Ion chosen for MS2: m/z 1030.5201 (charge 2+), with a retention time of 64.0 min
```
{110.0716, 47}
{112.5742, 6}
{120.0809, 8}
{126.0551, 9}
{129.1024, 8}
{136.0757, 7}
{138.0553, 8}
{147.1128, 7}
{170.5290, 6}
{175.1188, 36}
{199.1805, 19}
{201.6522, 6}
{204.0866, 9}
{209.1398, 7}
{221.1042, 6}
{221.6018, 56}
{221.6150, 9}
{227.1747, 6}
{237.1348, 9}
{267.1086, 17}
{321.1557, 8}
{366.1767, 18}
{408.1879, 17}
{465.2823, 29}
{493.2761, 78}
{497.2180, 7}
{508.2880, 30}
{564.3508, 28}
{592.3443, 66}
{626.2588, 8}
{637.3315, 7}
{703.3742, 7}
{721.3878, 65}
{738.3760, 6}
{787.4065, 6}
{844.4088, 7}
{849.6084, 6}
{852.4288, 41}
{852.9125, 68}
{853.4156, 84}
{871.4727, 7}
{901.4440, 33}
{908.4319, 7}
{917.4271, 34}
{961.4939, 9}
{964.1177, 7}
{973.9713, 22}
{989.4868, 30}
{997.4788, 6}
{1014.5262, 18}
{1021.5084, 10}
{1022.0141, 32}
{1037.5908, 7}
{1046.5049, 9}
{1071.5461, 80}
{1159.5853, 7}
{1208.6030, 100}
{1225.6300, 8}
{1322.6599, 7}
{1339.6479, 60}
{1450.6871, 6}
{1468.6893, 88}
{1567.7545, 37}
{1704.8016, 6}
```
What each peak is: 175.1188 (y1 +R), 508.2880 (y4 +GLY), 637.3315 (y5 +E), 738.3760 (y6 +T), 901.4440 (y7 +Y), 1014.5262 (y8 +L), 1071.5461 (y9 +G), 1208.6030 (y10 +H), 1339.6479 (y11 +M), 1468.6893 (y12 +E), 1567.7545 (y13 +V), 1704.8016 (y14 +H), 852.9125 (y14^2), 917.4271 (y15^2 +E), 973.9713 (y16^2 +L), 227.1747 (b2 +LL), 493.2761 (b4 +EH), 592.3443 (b5 +V), 721.3878 (b6 +E), 852.4288 (b7 +M), 989.4868 (b8 +H), 1046.5049 (b9 +G), 1159.5853 (b10 +L), 1322.6599 (b11 +Y), 321.1557 (y2-NH3), 1450.6871 (y12-H2O), 908.4319 (y15-H2O^2), 703.3742 (b6-H2O), 199.1805 (a2), 465.2823 (a4), 564.3508 (a5), 961.4939 (a8), 1021.5084 (precursor-H2O^2), 1022.0141 (precursor-NH3^2), 209.1398 (HV-CO internal), 237.1348 (HV internal), 267.1086 (EH internal), 366.1767 (EHV internal), 497.2180 (HVEM internal), 110.0716 (H immonium), 136.0757 (Y immonium), 853.4156 (y14^2 iso1)
Candidates, best first:
1) LLEHVEMHGLYTEGLYR | confident
PTMs: none
From protein: Unconventional myosin-IXb (MYO9B, Q13459)
Position in protein: 1719-1735
Protein's organism: Homo sapiens
Neutral mass: 2059.026 Da
Residues the ladder does not order: G14-Y16

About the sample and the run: The sample was taken from Homo sapiens. The proteins were cleaved with trypsin. Peptides were fragmented with HCD.